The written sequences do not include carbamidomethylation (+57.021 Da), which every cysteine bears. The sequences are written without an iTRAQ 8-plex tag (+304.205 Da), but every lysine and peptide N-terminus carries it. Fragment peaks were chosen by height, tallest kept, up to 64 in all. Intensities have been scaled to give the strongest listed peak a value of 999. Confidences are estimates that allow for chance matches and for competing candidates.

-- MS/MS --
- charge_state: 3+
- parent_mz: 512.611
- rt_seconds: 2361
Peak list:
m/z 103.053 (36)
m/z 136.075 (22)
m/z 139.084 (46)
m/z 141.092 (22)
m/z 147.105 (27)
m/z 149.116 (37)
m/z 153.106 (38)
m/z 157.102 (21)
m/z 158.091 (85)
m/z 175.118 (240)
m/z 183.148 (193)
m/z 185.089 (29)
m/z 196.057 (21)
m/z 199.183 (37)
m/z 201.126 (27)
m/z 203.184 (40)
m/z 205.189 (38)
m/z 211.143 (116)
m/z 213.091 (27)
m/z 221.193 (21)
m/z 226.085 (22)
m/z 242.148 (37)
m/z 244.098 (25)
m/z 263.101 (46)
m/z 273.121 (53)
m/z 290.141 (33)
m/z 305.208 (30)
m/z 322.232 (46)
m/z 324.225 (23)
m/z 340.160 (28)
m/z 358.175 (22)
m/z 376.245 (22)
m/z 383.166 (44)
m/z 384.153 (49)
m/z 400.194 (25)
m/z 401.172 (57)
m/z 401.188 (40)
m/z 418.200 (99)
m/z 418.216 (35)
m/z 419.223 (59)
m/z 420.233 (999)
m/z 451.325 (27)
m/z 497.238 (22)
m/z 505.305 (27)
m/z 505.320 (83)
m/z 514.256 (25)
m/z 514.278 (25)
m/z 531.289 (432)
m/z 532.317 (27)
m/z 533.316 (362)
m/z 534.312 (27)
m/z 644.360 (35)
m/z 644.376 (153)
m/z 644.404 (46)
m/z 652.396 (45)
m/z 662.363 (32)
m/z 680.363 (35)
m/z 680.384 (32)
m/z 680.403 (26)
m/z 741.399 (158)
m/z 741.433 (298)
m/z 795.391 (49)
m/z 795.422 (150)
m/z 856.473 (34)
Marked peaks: 158.091 [y1-17], 175.118 [y1], 183.148 [internal PI-28], 211.143 [internal PI], 242.148 [internal IQ], 263.101 [internal FD], 273.121 [y2-17], 290.141 [y2], 305.208 [whole tag], 324.225 [internal PII], 400.194 [y3-18], 401.172 [y3-17], 418.200 [y3], 420.233 [b1], 505.320 [a2], 514.256 [y4-17], 531.289 [y4], 533.316 [b2], 644.376 [y5], 652.396 [a3], 662.363 [b3-18], 680.384 [b3], 741.433 [y6], 795.422 [b4]
First choice: DLFDPIIQDR, confident
Calculated monoisotopic mass: 1534.8298 Da
Share of listed intensity explained: 72%
Bonds covered: 9 of 9

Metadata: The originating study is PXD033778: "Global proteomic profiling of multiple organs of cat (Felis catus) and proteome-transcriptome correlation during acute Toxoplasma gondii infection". Organism(s): Felis catus. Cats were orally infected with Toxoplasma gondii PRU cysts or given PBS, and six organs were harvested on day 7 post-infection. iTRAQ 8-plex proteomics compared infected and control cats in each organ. The sample: time: 7 days post-infection. Protein digestion was performed with trypsin. Source instrument: TripleTOF 5600.